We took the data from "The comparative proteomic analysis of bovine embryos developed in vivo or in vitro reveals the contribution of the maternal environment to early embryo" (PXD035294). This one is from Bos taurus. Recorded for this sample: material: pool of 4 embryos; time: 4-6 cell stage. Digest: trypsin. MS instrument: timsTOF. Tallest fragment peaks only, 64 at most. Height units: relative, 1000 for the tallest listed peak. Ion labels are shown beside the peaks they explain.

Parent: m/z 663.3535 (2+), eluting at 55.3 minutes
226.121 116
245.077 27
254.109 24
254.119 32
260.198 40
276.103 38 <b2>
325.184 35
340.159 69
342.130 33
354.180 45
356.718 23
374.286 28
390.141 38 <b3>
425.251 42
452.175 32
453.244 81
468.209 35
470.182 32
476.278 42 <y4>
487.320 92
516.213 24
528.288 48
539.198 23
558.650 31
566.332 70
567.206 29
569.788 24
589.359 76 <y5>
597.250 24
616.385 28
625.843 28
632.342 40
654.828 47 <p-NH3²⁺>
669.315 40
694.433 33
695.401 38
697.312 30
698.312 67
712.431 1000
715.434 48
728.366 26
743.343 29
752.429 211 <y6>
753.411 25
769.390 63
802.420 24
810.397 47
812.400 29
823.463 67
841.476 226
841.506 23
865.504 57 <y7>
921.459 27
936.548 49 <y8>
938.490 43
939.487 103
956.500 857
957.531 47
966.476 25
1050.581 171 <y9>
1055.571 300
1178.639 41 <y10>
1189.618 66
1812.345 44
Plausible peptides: {"M[Oxidation]QNALYLSLTR": 0.90}
PTMs: oxidation on M1
Formula: C57H96N16O18S
Calculated monoisotopic mass: 1324.6809 Da
Mass error: +8.7 ppm
Intensity explained: 15%
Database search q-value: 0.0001
Source protein: Leucine rich repeat LGI family member 2 (LGI2, F1MZT1)
Location: 428-438
Organism: Bos taurus
Precursor neutral mass: 1324.692 Da
Order not shown by the fragments: S8-R11